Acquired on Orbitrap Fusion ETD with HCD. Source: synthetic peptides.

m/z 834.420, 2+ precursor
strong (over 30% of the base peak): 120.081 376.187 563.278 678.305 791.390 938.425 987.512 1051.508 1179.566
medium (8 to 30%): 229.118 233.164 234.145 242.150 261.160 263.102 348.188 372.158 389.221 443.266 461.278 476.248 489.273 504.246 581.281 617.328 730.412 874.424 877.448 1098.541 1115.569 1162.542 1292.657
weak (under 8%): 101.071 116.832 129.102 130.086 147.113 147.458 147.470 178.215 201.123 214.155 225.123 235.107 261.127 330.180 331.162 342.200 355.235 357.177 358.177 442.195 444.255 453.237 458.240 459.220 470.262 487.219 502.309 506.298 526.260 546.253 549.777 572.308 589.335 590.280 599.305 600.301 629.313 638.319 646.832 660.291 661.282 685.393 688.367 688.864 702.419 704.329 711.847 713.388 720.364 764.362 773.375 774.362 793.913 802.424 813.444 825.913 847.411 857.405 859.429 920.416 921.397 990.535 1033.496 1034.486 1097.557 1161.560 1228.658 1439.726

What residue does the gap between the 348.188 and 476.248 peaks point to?
Subtraction gives 128.060, which matches the residue mass of glutamine (Q) (128.059).

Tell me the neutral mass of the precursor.
Evaluating 2 × (m/z − 1.00728) gives 1666.825 Da.

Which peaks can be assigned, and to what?
y1 147.113
y2 234.145
y3 348.188
y4 476.248
y5 563.278
y6 678.305
y7 791.390
y8 938.425
y9 1051.508
y9²⁺ 526.260
y10 1179.566
y11 1292.657
y11²⁺ 646.832
y12 1439.726
y12²⁺ 720.364
b2 229.118
b3 376.187
b4 489.273
b5 617.328
b6 730.412
b7 877.448
b8 990.535
y1-H2O 129.102
y1-NH3 130.086
y3-H2O 330.180
y3-NH3 331.162
y4-H2O 458.240
y4-NH3 459.220
y5-NH3 546.253
y6-H2O 660.291
y6-NH3 661.282
y7-H2O 773.375
y7-NH3 774.362
y8-CH4SO 874.424
y8-H2O 920.416
y8-NH3 921.397
y9-CH4SO 987.512
y9-H2O 1033.496
y9-NH3 1034.486
y10-CH4SO 1115.569
y10-H2O 1161.560
y10-NH3 1162.542
y10-H2O²⁺ 581.281
y11-CH4SO 1228.658
y11-NH3²⁺ 638.319
y12-CH4SO²⁺ 688.367
y12-NH3²⁺ 711.847
b3-H2O 358.177
b5-NH3 600.301
b6-NH3 713.388
b7-CH4SO 813.444
b7-H2O 859.429
a2 201.123
a4 461.278
a5 589.335
a6 702.419
precursor-CH4SO²⁺ 802.424
precursor-NH3²⁺ 825.913
LQ-CO internal 214.155
FL-CO internal 233.164
DF-CO internal 235.107
LQ internal 242.150
LM[+15.9949] internal 261.127
FL internal 261.160
DF internal 263.102
LQL internal 355.235
FLQ internal 389.221
FLQL internal 502.309
DFLQ internal 504.246
imm Q 101.071
imm F 120.081
y12-CH4SO²⁺ iso1 688.864

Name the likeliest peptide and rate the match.
1. LDFLQLM[+15.9949]IDSQNSK - secure